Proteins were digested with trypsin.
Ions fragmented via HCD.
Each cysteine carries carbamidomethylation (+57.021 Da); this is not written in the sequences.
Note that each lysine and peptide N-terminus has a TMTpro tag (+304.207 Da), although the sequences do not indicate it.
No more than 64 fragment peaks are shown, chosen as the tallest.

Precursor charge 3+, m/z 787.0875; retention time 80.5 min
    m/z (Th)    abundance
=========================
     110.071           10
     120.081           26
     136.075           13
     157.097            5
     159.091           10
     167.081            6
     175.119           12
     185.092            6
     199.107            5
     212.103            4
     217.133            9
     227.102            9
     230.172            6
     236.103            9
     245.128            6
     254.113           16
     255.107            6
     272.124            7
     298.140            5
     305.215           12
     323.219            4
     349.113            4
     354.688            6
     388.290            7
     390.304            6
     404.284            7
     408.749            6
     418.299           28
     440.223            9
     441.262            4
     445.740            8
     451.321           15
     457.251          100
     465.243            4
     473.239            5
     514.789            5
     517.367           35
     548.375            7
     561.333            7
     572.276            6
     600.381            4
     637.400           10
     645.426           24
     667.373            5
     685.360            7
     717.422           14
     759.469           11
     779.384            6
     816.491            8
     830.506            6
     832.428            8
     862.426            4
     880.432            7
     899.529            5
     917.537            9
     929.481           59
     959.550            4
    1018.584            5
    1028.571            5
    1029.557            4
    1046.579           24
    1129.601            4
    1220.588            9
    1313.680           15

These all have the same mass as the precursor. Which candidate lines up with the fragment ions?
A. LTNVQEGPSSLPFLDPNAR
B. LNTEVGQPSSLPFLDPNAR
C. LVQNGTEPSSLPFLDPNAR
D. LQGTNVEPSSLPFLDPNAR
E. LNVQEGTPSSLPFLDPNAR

The answer is C.

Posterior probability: 99%
Marked peaks: 175.119 = y(1)+; 457.251 = y(4)+; 572.276 = y(5)+; 685.360 = y(6)+; 832.428 = y(7)+; 929.481 = y(8)+; 465.243 = y(8)++; 1129.601 = y(10)+; 1313.680 = y(12)+; 418.299 = b(1)+; 517.367 = b(2)+; 645.426 = b(3)+; 759.469 = b(4)+; 816.491 = b(5)+; 917.537 = b(6)+; 1046.579 = b(7)+; 440.223 = y(4)-NH3+; 899.529 = b(6)-H2O+; 1028.571 = b(7)-H2O+; 1029.557 = b(7)-NH3+; 390.304 = a(1)+; 1018.584 = a(7)+; 157.097 = int PS-CO; 167.081 = int PS-H2O; 185.092 = int PS; 199.107 = int EP-CO; 212.103 = int PN; 217.133 = int PF-CO; 227.102 = int EP; 245.128 = int PF; 254.113 = int PSS-H2O; 272.124 = int PSS; 473.239 = int PFLD; 120.081 = immonium F; 305.215 = intact tag